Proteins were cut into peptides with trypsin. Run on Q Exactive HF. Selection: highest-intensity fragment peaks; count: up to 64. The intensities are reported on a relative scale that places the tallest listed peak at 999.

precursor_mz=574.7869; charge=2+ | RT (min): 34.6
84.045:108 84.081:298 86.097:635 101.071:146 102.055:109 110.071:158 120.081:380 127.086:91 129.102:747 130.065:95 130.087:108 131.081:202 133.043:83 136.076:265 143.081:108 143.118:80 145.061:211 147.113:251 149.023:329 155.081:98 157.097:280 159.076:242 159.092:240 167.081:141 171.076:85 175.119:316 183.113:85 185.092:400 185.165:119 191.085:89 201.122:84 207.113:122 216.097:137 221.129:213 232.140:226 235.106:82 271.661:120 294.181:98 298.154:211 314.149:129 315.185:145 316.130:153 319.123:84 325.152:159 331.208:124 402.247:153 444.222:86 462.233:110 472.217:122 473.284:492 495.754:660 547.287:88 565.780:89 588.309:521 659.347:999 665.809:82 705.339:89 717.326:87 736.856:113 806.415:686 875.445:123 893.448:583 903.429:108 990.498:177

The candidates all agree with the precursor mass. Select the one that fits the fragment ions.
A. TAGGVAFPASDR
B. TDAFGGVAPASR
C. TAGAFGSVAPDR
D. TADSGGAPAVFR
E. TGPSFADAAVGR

E (TGPSFADAAVGR). Matches (b and y ions) = 1 for A, 1 for B, 1 for C, 1 for D and 12 for E.

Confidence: very high, 99%
Annotation:
- 659.347: y7
- 129.102: internal VG-CO
- 806.415: y8
- 495.754: y10²⁺
- 893.448: y9
- 588.309: y6
- 473.284: y5
- 185.092: internal PS
- 120.081: F immonium
- 175.119: y1
- 157.097: internal VG
- 159.076: b2
- 232.140: y2
- 131.081: a2
- 990.498: y10
- 325.152: b4-H2O
- 402.247: y4
- 167.081: internal PS-H2O
- 331.208: y3
- 472.217: b5-H2O
- 207.113: internal SF-CO
- 143.081: internal AA
- 155.081: internal GP
- 127.086: internal GP-CO
- 565.780: precursor-H2O²⁺
- 235.106: internal SF